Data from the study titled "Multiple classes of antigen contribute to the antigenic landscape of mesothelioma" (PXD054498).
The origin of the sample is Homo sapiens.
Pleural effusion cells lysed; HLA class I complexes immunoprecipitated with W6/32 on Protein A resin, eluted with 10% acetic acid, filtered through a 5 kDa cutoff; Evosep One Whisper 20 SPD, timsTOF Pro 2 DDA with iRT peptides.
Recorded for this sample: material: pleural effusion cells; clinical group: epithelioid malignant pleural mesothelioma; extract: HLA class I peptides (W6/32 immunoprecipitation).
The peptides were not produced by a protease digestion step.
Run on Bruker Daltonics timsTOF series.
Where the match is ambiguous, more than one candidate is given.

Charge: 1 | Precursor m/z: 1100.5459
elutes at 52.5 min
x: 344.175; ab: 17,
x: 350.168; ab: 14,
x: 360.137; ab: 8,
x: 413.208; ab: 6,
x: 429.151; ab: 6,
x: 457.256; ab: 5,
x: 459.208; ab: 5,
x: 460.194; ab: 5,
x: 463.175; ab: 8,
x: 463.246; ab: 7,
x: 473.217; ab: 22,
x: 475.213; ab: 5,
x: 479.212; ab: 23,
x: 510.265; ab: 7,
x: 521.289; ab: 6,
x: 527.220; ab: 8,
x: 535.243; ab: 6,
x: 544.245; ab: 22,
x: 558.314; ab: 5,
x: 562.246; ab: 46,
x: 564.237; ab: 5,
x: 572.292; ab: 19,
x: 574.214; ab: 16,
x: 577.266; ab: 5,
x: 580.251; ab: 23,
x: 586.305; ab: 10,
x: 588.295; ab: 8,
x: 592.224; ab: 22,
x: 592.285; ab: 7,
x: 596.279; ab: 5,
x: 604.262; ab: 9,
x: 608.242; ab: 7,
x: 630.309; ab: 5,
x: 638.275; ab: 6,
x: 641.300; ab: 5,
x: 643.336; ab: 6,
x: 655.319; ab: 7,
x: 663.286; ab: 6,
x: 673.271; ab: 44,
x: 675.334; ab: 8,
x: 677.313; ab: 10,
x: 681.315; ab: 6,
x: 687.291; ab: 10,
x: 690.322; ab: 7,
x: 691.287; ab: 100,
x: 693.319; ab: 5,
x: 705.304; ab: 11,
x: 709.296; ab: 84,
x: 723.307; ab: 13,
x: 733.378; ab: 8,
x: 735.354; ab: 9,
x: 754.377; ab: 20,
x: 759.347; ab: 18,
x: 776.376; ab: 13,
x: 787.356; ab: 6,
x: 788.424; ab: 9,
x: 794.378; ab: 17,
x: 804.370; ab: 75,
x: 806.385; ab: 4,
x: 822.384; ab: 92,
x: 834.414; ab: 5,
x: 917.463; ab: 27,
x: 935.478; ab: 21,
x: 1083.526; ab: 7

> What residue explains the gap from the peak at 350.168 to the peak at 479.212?
The step is 129.044; glutamate (E) has residue mass 129.043 and matches it.

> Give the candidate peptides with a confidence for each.
SYVETELIF
Est. probability: 99%

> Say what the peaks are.
344.175 -> internal TEL; 350.168 -> b3; 360.137 -> internal ETE; 457.256 -> internal TELI; 459.208 -> internal VETE; 473.217 -> internal ETEL; 479.212 -> b4; 521.289 -> y4; 562.246 -> b5-H2O; 580.251 -> b5; 691.287 -> b6-H2O; 709.296 -> b6; 733.378 -> y6-H2O; 794.378 -> a7; 804.370 -> b7-H2O; 822.384 -> b7; 917.463 -> b8-H2O; 935.478 -> b8; 1083.526 -> precursor-NH3

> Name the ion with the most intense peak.
What appears at m/z 691.287 is b6-H2O, namely the first 6 residues (SYVETE), charge 1+ after loss of water.

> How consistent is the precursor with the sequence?
Calc. m/z 1100.5510, error -4.7 ppm.